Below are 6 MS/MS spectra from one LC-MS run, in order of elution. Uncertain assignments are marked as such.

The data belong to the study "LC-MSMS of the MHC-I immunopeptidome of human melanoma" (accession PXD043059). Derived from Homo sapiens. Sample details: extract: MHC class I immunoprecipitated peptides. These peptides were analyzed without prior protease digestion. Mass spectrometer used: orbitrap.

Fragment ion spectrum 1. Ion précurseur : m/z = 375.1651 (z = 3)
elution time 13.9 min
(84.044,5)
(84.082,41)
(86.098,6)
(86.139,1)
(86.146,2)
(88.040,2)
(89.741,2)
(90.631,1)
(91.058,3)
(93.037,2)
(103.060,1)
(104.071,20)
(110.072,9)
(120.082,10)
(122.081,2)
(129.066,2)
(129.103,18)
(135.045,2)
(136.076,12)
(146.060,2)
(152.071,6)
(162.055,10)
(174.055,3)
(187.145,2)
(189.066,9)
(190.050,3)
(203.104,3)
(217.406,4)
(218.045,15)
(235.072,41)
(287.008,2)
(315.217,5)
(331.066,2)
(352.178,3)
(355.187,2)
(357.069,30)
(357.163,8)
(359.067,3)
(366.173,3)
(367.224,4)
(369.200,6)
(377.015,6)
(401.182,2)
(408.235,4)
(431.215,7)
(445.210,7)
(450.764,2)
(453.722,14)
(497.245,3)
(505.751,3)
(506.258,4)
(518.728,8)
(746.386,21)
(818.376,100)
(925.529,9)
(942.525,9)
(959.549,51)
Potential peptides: no reliable match
Measured neutral mass: 1122.473 Da

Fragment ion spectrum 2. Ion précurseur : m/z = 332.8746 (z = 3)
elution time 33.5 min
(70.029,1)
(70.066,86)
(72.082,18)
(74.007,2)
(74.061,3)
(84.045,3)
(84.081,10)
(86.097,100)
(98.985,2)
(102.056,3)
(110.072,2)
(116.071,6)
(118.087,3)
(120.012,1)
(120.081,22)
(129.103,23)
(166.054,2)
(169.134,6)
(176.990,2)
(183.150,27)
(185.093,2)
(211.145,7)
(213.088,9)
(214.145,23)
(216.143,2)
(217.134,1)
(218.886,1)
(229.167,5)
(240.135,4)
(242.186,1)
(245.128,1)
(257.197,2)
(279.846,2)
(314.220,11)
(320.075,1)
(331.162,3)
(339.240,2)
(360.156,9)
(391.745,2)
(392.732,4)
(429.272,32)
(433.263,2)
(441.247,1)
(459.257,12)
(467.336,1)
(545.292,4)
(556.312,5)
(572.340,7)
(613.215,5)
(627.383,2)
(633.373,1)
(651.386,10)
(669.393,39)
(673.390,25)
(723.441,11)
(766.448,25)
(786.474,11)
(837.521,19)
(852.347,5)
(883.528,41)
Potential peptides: unidentified
Measured neutral mass: 995.602 Da

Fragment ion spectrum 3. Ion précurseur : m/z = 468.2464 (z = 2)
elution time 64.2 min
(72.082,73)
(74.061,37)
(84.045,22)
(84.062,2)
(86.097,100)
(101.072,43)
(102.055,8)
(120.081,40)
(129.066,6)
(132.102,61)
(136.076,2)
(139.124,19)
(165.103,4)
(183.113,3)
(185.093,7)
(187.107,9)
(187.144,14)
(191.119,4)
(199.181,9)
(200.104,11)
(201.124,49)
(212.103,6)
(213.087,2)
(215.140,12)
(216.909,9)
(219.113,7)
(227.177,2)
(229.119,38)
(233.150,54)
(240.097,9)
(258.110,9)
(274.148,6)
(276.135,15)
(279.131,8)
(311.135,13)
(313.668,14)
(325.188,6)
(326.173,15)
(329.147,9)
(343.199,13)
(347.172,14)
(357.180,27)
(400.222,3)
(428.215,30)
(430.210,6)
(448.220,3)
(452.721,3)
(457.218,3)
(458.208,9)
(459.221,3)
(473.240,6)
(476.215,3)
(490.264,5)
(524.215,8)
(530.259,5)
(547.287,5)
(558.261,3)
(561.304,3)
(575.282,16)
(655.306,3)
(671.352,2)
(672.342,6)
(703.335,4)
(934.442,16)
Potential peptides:
1. VEQAFQTI: good
Theoretical neutral mass: 934.4760 Da
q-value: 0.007
Measured neutral mass: 934.478 Da
Fragment annotation:
132.10 y(1)
233.15 y(2)
229.12 b(2)
357.18 b(3)
428.22 b(4)
575.28 b(5)
215.14 y(2)-H2O
343.20 y(3)-H2O
490.26 y(4)-H2O
561.30 y(5)-H2O
558.26 b(5)-NH3
201.12 a(2)
400.22 a(4)
547.29 a(5)
191.12 internal-AF-CO
200.10 internal-QA
219.11 internal-AF
240.10 internal-EQ-H2O
258.11 internal-EQ
276.14 internal-FQ
311.14 internal-EQA-H2O
329.15 internal-EQA
347.17 internal-QAF
448.22 internal-AFQT
476.22 internal-EQAF
72.08 imm V
74.06 imm T
84.05 imm E-H2O
86.10 imm L/I
101.07 imm Q
102.06 imm E
120.08 imm F

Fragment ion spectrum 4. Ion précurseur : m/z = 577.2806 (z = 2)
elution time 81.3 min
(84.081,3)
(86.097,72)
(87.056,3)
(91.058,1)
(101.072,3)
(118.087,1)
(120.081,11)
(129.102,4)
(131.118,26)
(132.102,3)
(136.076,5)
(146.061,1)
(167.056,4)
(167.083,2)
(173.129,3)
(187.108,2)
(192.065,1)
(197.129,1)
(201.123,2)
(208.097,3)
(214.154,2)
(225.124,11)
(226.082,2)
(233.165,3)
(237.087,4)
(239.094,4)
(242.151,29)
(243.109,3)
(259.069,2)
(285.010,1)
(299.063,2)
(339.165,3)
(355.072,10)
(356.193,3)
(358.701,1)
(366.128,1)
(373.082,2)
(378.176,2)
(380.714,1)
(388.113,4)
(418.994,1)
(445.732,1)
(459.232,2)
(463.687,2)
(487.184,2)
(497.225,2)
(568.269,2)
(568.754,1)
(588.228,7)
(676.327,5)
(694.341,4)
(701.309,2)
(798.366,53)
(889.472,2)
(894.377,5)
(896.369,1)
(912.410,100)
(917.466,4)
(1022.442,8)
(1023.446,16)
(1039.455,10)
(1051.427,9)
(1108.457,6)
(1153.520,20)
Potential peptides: no reliable match
Measured neutral mass: 1152.547 Da

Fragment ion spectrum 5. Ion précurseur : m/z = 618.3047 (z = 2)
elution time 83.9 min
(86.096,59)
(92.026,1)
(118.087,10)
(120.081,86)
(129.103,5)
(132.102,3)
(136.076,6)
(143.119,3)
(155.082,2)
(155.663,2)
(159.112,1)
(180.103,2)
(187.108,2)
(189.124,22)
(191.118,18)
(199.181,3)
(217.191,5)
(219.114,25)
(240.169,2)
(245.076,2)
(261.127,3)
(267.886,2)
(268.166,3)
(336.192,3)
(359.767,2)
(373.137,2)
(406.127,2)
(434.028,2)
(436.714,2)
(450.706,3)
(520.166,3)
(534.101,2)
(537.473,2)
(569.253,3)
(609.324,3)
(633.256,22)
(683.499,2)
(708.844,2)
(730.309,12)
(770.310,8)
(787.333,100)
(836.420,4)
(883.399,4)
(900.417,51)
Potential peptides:
1. IM(ox)EENPGIFAV: good
Theoretical neutral mass: 1234.5904 Da
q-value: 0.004
Measured neutral mass: 1234.595 Da
Fragment annotation:
118.09 y(1)
189.12 y(2)
336.19 y(3)
261.13 b(2)
633.26 b(5)
730.31 b(6)
787.33 b(7)
900.42 b(8)
770.31 b(7)-NH3
836.42 b(8)-CH4SO
155.08 internal-PG
191.12 internal-FA-CO
219.11 internal-FA
268.17 internal-PGI
373.14 internal-EEN
406.13 internal-M(ox)EE
86.10 imm L/I
120.08 imm F

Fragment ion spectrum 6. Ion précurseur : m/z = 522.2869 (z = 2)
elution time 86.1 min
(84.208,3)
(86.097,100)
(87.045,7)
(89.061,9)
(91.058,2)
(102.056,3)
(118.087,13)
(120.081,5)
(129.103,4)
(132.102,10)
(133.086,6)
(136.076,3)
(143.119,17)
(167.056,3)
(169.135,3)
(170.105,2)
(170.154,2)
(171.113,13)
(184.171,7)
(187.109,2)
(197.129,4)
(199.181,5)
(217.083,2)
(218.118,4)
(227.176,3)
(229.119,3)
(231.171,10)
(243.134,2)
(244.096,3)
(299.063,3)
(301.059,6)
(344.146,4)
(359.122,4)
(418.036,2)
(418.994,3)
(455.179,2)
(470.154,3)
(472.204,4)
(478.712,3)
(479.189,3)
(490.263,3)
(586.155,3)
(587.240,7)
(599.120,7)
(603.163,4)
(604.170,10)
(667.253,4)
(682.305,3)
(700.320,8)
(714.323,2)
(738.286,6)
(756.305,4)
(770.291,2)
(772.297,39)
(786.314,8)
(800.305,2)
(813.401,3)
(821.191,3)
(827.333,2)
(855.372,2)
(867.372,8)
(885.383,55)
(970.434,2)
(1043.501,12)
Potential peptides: unidentified
Measured neutral mass: 1042.559 Da